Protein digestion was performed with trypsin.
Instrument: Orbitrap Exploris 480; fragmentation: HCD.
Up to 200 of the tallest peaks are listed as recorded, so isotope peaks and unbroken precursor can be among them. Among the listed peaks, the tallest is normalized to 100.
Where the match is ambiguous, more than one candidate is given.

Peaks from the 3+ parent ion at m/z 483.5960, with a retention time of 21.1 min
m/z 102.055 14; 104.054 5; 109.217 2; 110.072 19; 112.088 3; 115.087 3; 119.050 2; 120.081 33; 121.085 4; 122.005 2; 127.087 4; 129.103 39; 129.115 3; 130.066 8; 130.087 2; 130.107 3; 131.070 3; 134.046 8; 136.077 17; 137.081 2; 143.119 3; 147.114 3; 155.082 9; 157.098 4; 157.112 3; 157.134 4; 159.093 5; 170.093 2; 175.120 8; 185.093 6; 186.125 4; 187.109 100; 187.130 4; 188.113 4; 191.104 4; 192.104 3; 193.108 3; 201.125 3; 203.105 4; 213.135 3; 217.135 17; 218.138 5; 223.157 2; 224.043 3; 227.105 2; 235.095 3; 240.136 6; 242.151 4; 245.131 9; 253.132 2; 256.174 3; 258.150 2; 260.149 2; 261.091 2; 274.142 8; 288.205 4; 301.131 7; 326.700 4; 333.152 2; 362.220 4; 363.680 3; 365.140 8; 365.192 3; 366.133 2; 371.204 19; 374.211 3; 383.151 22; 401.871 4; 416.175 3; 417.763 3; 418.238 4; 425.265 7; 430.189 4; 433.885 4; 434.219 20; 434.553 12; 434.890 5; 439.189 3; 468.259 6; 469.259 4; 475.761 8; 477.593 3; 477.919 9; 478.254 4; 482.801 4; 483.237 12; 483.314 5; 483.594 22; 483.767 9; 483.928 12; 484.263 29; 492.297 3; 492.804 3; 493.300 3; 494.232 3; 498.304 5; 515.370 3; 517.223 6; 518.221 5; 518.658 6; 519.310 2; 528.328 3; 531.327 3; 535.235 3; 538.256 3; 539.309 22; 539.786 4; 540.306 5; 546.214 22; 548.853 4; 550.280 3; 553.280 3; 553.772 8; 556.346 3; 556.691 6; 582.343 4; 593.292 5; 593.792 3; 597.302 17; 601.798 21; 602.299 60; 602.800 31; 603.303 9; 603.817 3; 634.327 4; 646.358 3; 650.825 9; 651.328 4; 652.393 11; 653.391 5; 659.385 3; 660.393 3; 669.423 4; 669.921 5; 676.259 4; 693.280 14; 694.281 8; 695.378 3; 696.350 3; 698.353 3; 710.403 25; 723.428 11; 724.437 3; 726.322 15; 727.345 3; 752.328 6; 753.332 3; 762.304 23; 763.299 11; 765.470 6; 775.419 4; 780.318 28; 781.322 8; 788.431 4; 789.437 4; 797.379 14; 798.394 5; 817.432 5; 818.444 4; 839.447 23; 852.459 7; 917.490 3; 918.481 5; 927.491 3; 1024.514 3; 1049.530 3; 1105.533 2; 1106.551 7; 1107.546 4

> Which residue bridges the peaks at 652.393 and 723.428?
Measured gap 71.035 versus residue mass 71.037: a match to alanine (A).

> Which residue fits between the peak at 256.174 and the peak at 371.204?
The gap equals 115.030 and corresponds to aspartate (D), which has a residue mass of 115.027.

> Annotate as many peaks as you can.
175.120 -> y1, 288.205 -> y2, 425.265 -> y3, 213.135 -> y3^2, 539.309 -> y4, 652.393 -> y5, 326.700 -> y5^2, 723.428 -> y6, 362.220 -> y6^2, 539.786 -> y9^2, 256.174 -> b2, 371.204 -> b3, 468.259 -> b4, 597.302 -> b5, 363.680 -> b6^2, 797.379 -> b7, 1024.514 -> b9, 120.081 -> b2-17^2, 129.115 -> a1, 477.593 -> precursor-18^3, 477.919 -> precursor-17^3, 483.594 -> precursor^3, 102.055 -> imm. E, 110.072 -> imm. H, 112.088 -> imm. R-17, 478.254 -> precursor-17^3 13C, 483.928 -> precursor^3 13C, 653.391 -> y5 13C, 724.437 -> y6 13C

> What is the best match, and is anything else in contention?
RVDPEEALNHLR (confident)